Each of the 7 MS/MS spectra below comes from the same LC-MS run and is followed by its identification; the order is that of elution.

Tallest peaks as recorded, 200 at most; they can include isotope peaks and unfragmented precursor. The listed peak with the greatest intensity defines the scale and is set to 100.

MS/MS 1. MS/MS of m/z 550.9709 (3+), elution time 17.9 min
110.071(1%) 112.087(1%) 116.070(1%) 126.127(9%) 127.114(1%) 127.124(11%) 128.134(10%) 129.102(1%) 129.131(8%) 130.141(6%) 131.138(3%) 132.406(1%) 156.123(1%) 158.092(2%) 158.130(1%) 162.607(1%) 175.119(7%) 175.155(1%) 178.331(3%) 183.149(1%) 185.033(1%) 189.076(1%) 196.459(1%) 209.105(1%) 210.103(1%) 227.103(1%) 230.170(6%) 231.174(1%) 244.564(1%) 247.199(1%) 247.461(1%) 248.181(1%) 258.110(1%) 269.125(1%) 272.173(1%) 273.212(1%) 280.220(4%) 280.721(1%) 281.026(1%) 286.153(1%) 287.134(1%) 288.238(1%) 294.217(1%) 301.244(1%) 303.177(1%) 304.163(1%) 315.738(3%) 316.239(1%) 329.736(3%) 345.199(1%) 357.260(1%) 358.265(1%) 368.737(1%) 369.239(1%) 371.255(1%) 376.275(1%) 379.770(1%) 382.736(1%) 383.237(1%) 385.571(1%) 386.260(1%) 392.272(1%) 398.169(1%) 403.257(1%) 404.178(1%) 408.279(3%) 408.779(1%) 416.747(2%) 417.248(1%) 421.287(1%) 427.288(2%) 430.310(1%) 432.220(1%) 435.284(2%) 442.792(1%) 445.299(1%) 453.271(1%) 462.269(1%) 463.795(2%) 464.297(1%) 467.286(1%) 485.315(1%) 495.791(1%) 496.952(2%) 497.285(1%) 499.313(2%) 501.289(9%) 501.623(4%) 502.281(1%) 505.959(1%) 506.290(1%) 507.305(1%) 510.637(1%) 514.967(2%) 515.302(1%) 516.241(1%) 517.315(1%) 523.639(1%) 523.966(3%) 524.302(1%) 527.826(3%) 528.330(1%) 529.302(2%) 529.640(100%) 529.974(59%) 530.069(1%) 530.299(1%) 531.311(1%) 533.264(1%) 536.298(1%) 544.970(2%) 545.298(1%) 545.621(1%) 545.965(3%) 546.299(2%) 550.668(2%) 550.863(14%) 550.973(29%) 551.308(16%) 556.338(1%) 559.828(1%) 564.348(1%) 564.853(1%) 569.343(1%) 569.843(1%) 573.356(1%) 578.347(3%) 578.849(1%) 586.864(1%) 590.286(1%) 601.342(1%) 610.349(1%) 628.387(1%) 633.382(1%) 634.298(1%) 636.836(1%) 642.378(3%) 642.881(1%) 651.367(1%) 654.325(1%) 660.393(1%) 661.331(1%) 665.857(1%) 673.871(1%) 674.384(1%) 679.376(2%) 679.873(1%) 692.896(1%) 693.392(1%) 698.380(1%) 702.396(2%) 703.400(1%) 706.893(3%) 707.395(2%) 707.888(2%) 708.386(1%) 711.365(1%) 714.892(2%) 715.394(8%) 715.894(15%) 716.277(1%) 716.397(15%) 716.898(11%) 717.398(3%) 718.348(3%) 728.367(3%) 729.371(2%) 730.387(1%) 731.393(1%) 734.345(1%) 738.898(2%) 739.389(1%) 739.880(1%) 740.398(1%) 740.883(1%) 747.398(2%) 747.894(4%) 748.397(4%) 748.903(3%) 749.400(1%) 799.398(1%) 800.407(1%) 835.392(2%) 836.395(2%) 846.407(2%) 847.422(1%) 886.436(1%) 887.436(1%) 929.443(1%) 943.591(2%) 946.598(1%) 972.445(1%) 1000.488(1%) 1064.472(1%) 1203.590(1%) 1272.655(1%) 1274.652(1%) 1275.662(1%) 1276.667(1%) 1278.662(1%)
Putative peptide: (+229.16)-K(+229.16)AM(+15.99)QGAGTQER, 0.90
Interpreted peaks:
112.087: imm. R-NH3
126.127: reporter
127.124: reporter
128.134: reporter
129.131: reporter
130.141: reporter
131.138: reporter
158.092: y1-NH3
175.119: y1
230.170: intact tag
231.174: intact tag isotope
286.153: y2-H2O
287.134: y2-NH3
294.217: b1^2+
304.163: y2
329.736: b2^2+
403.257: b3^2+
432.220: y3
467.286: b4^2+
495.791: b5^2+
516.241: y4-NH3
529.640: parent-CH4SO^3+
529.974: parent-CH4SO^3+ isotope
531.311: b6^2+
533.264: y4
544.970: parent-H2O^3+
550.973: parent^3+
551.308: parent^3+ isotope
559.828: b7^2+
590.286: y5
601.342: b8-H2O^2+
610.349: b8^2+
661.331: y6
665.857: b9-NH3^2+
718.348: y7
730.387: b10-NH3^2+
738.898: b10^2+
846.407: y8
929.443: y9-CH4SO
1064.472: y10

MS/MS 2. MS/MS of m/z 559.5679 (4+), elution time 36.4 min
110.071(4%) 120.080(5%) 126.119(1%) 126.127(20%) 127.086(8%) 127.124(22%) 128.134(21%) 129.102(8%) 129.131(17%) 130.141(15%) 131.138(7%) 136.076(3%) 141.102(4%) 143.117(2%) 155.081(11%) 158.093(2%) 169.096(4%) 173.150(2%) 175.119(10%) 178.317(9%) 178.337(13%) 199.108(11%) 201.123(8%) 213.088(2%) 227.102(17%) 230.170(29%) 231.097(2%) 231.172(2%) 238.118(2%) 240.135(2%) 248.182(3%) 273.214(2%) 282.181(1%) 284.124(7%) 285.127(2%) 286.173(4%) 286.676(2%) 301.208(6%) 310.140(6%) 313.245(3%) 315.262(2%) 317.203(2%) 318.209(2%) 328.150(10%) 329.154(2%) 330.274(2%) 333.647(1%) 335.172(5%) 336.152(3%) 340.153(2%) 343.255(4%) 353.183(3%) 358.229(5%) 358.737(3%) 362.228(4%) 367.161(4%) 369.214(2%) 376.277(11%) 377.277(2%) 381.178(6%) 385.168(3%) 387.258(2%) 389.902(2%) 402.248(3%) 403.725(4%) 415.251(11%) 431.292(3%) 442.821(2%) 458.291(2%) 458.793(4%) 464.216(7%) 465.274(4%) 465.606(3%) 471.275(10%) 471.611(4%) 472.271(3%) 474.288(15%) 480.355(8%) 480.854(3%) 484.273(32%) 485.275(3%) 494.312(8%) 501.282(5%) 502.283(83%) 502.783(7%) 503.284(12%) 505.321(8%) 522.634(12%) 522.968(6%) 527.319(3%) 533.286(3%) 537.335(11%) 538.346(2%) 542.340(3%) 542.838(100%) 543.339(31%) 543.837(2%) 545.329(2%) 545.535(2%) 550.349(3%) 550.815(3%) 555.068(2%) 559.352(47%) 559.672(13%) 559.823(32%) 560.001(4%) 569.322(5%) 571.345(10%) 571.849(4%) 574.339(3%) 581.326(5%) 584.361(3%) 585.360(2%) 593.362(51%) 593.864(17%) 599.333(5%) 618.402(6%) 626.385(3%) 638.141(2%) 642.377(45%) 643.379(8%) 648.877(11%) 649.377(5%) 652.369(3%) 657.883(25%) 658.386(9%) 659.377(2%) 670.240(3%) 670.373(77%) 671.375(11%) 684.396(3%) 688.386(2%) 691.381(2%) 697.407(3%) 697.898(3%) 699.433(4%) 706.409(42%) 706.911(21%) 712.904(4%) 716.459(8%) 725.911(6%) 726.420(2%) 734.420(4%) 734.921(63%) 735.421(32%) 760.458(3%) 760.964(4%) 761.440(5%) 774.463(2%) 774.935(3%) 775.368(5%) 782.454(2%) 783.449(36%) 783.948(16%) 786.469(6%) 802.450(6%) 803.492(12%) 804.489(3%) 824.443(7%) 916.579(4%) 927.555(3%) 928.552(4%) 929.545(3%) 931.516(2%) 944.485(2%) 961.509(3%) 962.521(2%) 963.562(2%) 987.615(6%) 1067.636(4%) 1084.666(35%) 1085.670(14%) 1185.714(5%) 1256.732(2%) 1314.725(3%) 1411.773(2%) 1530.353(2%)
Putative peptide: (+229.16)-AGGSPAPGPETPAISPSK(+229.16)R, 0.99
Interpreted peaks:
126.119: reporter
126.127: reporter
127.086: int. PG-CO
127.124: reporter
128.134: reporter
129.131: reporter
130.141: reporter
131.138: reporter
141.102: int. PA-CO
155.081: int. PG
158.093: y1-NH3
169.096: int. PA
175.119: y1
199.108: int. TP
201.123: int. IS
213.088: int. ET-H2O
227.102: int. PE
230.170: intact tag
231.097: int. ET
231.172: intact tag isotope
273.214: a1
282.181: int. PAI
284.124: int. GPE
285.127: int. GPE isotope
301.208: b1
310.140: int. PET-H2O
328.150: int. PET
329.154: int. PET isotope
353.183: int. SPAP
358.229: b2
358.737: y4^2+
362.228: y8^3+
369.214: int. PAIS
381.178: int. PGPE
387.258: a3
402.248: y5^2+
415.251: b3
458.793: y6^2+
471.275: y11^3+
471.611: y11^3+ isotope
474.288: a4
484.273: b4-H2O
485.275: b4-H2O isotope
494.312: y7^2+
502.283: b4
503.284: b4 isotope
522.634: y13^3+
522.968: y13^3+ isotope
542.838: y8^2+
543.339: y8^2+ isotope
543.837: y8^2+ 2nd isotope
555.068: parent-H2O^4+
581.326: b5-H2O
584.361: y9-H2O^2+
593.362: y9^2+
593.864: y9^2+ isotope
599.333: b5
642.377: a6
643.379: a6 isotope
648.877: y10-H2O^2+
649.377: y10-H2O^2+ isotope
652.369: b6-H2O
657.883: y10^2+
658.386: y10^2+ isotope
670.373: b6
671.375: b6 isotope
697.407: y11-H2O^2+
697.898: y11-NH3^2+
699.433: y4-NH3
706.409: y11^2+
706.911: y11^2+ isotope
716.459: y4
725.911: y12-H2O^2+
734.921: y12^2+
735.421: y12^2+ isotope
774.935: y13-NH3^2+
783.449: y13^2+
783.948: y13^2+ isotope
786.469: y5-NH3
803.492: y5
804.489: y5 isotope
824.443: b8
916.579: y6
987.615: y7
1067.636: y8-NH3
1084.666: y8
1085.670: y8 isotope
1185.714: y9

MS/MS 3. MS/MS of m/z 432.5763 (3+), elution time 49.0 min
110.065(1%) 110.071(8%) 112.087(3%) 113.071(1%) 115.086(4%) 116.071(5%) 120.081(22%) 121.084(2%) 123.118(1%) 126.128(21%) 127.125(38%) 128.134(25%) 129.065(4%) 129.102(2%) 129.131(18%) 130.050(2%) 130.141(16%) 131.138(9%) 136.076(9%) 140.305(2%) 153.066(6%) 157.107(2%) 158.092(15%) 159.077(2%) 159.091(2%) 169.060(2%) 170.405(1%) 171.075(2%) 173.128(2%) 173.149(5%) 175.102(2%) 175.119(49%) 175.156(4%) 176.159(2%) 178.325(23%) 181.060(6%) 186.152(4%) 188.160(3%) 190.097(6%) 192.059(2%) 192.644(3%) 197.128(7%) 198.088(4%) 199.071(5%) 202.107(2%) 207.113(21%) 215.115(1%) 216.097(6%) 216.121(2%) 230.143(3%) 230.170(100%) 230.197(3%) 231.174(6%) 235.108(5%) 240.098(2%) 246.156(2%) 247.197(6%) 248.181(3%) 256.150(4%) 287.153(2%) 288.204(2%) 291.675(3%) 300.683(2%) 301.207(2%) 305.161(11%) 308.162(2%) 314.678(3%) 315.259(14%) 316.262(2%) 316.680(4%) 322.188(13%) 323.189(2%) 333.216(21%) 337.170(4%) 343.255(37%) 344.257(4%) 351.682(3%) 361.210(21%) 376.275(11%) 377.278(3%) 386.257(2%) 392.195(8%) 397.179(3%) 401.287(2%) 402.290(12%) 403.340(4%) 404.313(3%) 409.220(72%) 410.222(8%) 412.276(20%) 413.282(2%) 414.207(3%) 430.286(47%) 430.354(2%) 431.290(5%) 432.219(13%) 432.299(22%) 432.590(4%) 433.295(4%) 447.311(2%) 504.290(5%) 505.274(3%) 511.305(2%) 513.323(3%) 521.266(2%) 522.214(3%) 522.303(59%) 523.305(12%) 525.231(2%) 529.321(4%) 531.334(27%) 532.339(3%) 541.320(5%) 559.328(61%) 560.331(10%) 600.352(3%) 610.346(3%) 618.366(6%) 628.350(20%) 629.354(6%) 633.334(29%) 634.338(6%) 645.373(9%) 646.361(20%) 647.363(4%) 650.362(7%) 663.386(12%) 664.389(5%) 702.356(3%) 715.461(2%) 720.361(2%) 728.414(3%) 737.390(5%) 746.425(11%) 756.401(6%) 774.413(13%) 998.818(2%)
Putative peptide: (+229.16)-LSESQLSFR, 0.99
Interpreted peaks:
112.087: imm. R-NH3
120.081: imm. F
121.084: imm. F isotope
126.128: reporter
127.125: reporter
128.134: reporter
129.131: reporter
130.141: reporter
131.138: reporter
157.107: y1-H2O
158.092: y1-NH3
175.119: y1
198.088: int. SQ-H2O
207.113: int. SF-CO
216.097: int. SQ
230.170: intact tag
231.174: intact tag isotope
235.108: int. SF
305.161: y2-NH3
315.259: a1
316.262: a1 isotope
316.680: y5-H2O^2+
322.188: y2
323.189: y2 isotope
343.255: b1
344.257: b1 isotope
392.195: y3-NH3
402.290: a2
409.220: y3
410.222: y3 isotope
412.276: b2-H2O
413.282: b2-H2O isotope
430.286: b2
431.290: b2 isotope
504.290: y4-H2O
505.274: y4-NH3
522.303: y4
523.305: y4 isotope
531.334: a3
532.339: a3 isotope
541.320: b3-H2O
559.328: b3
560.331: b3 isotope
618.366: a4
628.350: b4-H2O
629.354: b4-H2O isotope
633.334: y5-NH3
634.338: y5-NH3 isotope
646.361: b4
647.363: b4 isotope
650.362: y5
720.361: y6-NH3
737.390: y6
746.425: a5
774.413: b5

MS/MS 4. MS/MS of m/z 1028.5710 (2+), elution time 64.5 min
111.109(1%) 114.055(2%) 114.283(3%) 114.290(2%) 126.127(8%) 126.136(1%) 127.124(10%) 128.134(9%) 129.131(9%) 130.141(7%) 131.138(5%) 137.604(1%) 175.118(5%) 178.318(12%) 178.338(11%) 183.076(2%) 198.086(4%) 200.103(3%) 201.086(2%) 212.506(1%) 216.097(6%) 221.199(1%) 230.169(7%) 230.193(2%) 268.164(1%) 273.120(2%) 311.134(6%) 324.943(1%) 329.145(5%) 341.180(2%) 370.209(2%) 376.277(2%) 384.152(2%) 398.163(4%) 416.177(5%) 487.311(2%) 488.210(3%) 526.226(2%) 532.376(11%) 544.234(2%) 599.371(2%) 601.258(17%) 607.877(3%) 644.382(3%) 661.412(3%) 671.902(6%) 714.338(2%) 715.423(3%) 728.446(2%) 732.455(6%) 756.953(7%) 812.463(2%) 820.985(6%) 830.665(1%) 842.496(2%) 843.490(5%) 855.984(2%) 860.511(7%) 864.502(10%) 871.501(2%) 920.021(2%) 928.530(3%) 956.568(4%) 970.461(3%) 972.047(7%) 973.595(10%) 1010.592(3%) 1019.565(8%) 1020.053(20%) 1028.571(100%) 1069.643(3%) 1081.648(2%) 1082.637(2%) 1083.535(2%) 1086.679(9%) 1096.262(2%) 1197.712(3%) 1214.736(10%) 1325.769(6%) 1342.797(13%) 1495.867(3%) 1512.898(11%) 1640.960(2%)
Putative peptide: (+42.01)-ASQSQGIQQLLQAEK(+229.16)R, 0.99
Interpreted peaks:
114.055: b1
126.127: reporter
126.136: reporter
127.124: reporter
128.134: reporter
129.131: reporter
130.141: reporter
131.138: reporter
175.118: y1
183.076: b2-H2O
198.086: int. SQ-H2O
200.103: int. QA
201.086: b2
216.097: int. SQ
230.169: intact tag
273.120: int. SQG
311.134: b3-H2O
329.145: b3
370.209: int. IQQ
398.163: b4-H2O
416.177: b4
526.226: b5-H2O
532.376: y2
544.234: b5
601.258: b6
607.877: y8^2+
661.412: y3
671.902: y9^2+
714.338: b7
715.423: y4-NH3
728.446: y10^2+
732.455: y4
756.953: y11^2+
812.463: y12-NH3^2+
820.985: y12^2+
842.496: y5-H2O
843.490: y5-NH3
855.984: y13-NH3^2+
860.511: y5
864.502: y13^2+
920.021: y14-NH3^2+
928.530: y14^2+
956.568: y6-NH3
970.461: b9
972.047: y15^2+
973.595: y6
1019.565: parent-H2O^2+
1020.053: parent-NH3^2+
1028.571: parent^2+
1069.643: y7-NH3
1083.535: b10
1086.679: y7
1197.712: y8-NH3
1214.736: y8
1325.769: y9-NH3
1342.797: y9
1495.867: y11-NH3
1512.898: y11
1640.960: y12

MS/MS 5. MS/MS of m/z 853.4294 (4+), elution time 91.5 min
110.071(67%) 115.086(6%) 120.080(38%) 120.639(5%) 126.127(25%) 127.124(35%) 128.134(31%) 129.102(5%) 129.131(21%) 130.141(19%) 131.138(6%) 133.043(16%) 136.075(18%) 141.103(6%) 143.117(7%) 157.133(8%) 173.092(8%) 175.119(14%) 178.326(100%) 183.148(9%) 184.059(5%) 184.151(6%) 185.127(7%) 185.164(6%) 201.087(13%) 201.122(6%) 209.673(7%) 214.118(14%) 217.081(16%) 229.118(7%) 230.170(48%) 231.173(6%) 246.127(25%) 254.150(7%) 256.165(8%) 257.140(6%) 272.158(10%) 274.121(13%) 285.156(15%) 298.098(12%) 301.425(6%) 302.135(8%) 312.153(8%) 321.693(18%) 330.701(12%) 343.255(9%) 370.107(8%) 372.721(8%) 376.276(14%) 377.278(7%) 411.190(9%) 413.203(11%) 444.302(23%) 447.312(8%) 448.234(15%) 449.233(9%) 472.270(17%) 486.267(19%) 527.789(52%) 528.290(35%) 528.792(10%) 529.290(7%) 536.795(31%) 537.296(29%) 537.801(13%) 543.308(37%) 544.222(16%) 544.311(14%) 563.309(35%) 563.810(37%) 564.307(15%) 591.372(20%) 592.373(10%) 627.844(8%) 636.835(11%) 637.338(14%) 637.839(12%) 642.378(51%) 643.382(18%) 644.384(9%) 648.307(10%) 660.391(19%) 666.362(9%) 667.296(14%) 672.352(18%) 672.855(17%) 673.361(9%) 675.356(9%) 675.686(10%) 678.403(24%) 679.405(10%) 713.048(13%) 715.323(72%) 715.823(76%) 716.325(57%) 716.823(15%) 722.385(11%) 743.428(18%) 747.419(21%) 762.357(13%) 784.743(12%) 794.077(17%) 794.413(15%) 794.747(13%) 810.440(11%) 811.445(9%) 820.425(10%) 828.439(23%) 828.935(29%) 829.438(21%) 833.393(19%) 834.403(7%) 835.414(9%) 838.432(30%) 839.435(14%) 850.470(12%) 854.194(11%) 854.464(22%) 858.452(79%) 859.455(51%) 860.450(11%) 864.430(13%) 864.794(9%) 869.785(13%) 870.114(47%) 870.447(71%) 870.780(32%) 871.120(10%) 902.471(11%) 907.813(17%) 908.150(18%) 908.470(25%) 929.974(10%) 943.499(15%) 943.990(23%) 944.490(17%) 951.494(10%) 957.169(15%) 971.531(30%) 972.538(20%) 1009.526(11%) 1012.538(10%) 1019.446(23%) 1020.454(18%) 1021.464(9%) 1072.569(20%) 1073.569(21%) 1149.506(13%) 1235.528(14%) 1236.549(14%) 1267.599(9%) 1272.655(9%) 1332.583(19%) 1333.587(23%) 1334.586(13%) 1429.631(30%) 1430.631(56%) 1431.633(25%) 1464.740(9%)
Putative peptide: (+229.16)-QNAVTDLTAEAVNVAIAAPPSEGEANAELC(+57.02)R, 0.99
Interpreted peaks:
126.127: reporter
127.124: reporter
128.134: reporter
129.131: reporter
130.141: reporter
131.138: reporter
133.043: imm. C(cam)
175.119: y1
230.170: intact tag
231.173: intact tag isotope
254.150: int. AVT-H2O
256.165: int. AIA
272.158: int. AVT
285.156: int. NAV
302.135: int. TAE
411.190: int. PPSE
448.234: y3
472.270: b2
543.308: b3
544.311: b3 isotope
642.378: b4
643.382: b4 isotope
644.384: b4 2nd isotope
648.307: y5
715.323: y13^2+
715.823: y13^2+ isotope
716.325: y13^2+ 2nd isotope
716.823: y13^2+ 3rd isotope
743.428: b5
762.357: y6
833.393: y7
834.403: y7 isotope
858.452: b6
859.455: b6 isotope
971.531: b7
972.538: b7 isotope
1019.446: y9
1020.454: y9 isotope
1021.464: y9 2nd isotope
1072.569: b8
1073.569: b8 isotope
1235.528: y11
1272.655: b10
1332.583: y12
1333.587: y12 isotope
1334.586: y12 2nd isotope
1429.631: y13

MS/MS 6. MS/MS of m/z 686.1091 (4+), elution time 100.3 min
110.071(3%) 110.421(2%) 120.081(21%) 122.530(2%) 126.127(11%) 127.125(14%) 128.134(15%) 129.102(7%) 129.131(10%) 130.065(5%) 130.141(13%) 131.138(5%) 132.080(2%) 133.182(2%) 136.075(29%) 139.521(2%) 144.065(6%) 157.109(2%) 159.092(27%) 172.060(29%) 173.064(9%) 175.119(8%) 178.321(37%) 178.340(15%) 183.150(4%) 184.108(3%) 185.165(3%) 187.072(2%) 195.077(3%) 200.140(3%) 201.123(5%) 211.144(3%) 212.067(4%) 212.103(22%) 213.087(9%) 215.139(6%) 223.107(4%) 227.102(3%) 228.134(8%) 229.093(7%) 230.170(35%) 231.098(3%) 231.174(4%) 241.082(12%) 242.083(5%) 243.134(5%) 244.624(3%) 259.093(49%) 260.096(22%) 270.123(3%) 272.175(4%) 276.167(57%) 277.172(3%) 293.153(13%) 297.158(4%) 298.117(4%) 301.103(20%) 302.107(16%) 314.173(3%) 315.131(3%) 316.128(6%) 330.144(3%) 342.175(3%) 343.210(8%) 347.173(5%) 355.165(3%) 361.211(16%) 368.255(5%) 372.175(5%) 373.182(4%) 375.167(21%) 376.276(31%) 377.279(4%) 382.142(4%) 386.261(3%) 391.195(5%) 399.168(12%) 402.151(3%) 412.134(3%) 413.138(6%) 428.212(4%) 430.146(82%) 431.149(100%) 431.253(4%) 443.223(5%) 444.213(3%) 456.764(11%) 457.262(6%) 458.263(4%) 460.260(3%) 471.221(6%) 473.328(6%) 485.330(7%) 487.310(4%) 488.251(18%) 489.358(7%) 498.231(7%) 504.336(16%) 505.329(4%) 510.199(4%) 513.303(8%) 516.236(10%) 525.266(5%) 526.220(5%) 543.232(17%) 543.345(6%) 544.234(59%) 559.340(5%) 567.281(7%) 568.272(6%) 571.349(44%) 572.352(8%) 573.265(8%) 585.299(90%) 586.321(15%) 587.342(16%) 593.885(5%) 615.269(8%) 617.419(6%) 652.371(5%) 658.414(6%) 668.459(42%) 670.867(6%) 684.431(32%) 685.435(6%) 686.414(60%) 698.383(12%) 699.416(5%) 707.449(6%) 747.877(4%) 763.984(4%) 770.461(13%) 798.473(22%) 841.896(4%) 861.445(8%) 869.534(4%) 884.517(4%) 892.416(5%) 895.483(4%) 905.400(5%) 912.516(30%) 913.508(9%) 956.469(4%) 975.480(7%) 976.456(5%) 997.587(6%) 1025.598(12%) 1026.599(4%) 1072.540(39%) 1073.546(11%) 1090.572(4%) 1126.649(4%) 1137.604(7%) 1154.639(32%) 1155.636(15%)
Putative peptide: (+229.16)-MPIINNLEWETVPNYLPPDTR, 0.99
Interpreted peaks:
126.127: reporter
127.125: reporter
128.134: reporter
129.131: reporter
130.141: reporter
131.138: reporter
136.075: imm. Y
157.109: y1-H2O
159.092: imm. W
175.119: y1
230.170: intact tag
231.174: intact tag isotope
244.624: y4^2+
276.167: y2
277.172: y2 isotope
293.153: y5^2+
342.175: int. INN
361.211: b1
373.182: y3-H2O
375.167: int. PNY
391.195: y3
471.221: y4-NH3
488.251: y4
568.272: y5-NH3
571.349: b3
572.352: b3 isotope
585.299: y5
684.431: b4
685.435: b4 isotope
698.383: y6
798.473: b5
861.445: y7
884.517: a6
895.483: b6-NH3
912.516: b6
975.480: y8
1025.598: b7
1026.599: b7 isotope
1072.540: y9
1073.546: y9 isotope
1126.649: a8
1154.639: b8
1155.636: b8 isotope

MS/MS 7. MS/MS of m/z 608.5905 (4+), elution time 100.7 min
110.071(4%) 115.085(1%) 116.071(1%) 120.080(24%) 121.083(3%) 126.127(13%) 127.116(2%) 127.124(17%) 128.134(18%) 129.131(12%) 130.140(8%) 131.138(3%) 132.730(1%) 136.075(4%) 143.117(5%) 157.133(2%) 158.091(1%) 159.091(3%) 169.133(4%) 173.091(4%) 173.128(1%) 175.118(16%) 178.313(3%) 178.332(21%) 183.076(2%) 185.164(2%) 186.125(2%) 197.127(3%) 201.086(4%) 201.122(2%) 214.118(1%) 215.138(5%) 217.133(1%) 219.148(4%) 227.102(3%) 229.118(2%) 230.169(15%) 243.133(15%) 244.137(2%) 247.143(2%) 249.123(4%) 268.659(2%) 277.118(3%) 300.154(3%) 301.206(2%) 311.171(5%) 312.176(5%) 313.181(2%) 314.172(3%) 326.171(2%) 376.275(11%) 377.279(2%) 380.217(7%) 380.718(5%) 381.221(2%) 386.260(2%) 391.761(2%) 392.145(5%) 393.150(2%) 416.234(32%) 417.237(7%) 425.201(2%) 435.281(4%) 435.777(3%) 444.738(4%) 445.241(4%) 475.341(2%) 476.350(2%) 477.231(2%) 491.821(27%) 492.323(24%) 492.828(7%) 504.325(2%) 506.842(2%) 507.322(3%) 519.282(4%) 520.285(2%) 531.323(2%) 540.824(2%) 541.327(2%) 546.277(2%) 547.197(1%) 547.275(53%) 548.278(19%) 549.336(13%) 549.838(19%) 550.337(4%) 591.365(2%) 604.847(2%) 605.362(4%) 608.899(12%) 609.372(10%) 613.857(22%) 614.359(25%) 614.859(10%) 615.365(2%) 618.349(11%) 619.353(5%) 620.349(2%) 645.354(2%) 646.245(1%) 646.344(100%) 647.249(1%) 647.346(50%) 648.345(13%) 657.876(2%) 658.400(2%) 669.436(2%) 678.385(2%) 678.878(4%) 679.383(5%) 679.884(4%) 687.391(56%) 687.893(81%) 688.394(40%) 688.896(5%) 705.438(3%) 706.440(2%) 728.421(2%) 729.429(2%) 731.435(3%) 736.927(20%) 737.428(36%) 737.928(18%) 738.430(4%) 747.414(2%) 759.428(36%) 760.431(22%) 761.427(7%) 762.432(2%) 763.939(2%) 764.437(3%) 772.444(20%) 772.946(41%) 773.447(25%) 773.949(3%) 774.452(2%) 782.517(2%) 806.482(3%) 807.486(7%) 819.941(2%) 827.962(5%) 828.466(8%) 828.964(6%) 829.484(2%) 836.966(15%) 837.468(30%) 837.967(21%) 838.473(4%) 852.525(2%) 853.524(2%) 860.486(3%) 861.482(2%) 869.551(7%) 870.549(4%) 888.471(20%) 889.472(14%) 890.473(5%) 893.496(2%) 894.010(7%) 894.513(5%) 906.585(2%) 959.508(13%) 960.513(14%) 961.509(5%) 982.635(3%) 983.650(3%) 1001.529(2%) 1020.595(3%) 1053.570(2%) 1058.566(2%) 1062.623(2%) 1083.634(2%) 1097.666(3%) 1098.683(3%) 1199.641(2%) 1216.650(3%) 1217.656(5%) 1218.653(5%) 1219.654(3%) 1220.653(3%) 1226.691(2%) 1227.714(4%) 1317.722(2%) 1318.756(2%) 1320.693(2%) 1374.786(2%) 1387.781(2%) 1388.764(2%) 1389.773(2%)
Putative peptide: (+229.16)-ADMVIEAVFEDLSLK(+229.16)HR, 0.99
Interpreted peaks:
110.071: imm. H
120.080: imm. F
121.083: imm. F isotope
126.127: reporter
127.124: reporter
128.134: reporter
129.131: reporter
130.140: reporter
131.138: reporter
158.091: y1-NH3
173.091: int. EA-CO
173.128: int. LS-CO
175.118: y1
183.076: int. EA-H2O
201.086: int. EA
201.122: int. LS
215.138: int. IE-CO
219.148: int. VF-CO
229.118: int. DL
230.169: intact tag
243.133: int. IE
244.137: int. IE isotope
247.143: int. VF
249.123: int. FE-CO
277.118: int. FE
300.154: int. EAV
301.206: b1
314.172: int. IEA
391.761: y4^2+
392.145: int. FED
393.150: int. FED isotope
416.234: b2
417.237: b2 isotope
435.281: y5^2+
491.821: y6^2+
492.323: y6^2+ isotope
492.828: y6^2+ 2nd isotope
519.282: a3
520.285: a3 isotope
540.824: y7-NH3^2+
541.327: y7-NH3^2+ isotope
547.275: b3
548.278: b3 isotope
549.336: y7^2+
604.847: y8-H2O^2+
613.857: y8^2+
614.359: y8^2+ isotope
614.859: y8^2+ 2nd isotope
615.365: y8^2+ 3rd isotope
618.349: a4
619.353: a4 isotope
646.344: b4
647.346: b4 isotope
648.345: b4 2nd isotope
669.436: y3
678.385: y9-H2O^2+
678.878: y9-NH3^2+
679.383: y9-NH3^2+ isotope
679.884: y9-NH3^2+ 2nd isotope
687.391: y9^2+
687.893: y9^2+ isotope
688.394: y9^2+ 2nd isotope
688.896: y9^2+ 3rd isotope
731.435: a5
736.927: y10^2+
759.428: b5
760.431: b5 isotope
761.427: b5 2nd isotope
762.432: b5 3rd isotope
772.444: y11^2+
782.517: y4
827.962: y12-H2O^2+
828.466: y12-H2O^2+ isotope
828.964: y12-H2O^2+ 2nd isotope
836.966: y12^2+
852.525: y5-NH3
853.524: y5-NH3 isotope
869.551: y5
870.549: y5 isotope
888.471: b6
889.472: b6 isotope
890.473: b6 2nd isotope
959.508: b7
960.513: b7 isotope
961.509: b7 2nd isotope
982.635: y6
1097.666: y7

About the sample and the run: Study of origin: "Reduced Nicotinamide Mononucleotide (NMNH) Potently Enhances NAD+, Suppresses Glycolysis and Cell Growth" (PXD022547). The sample was taken from Homo sapiens. Proteins extracted in 8 M urea, reduced, alkylated, trypsin digested 14 h, TMT sixplex labelled, pooled, desalted, HPLC fractionated; nano-LC-MS/MS on Orbitrap Fusion Lumos in data-dependent acquisition. Conditions of this sample: material: cultured cells. The proteins were cleaved with trypsin. Fragment spectra were generated by HCD and measured on Orbitrap Fusion Lumos.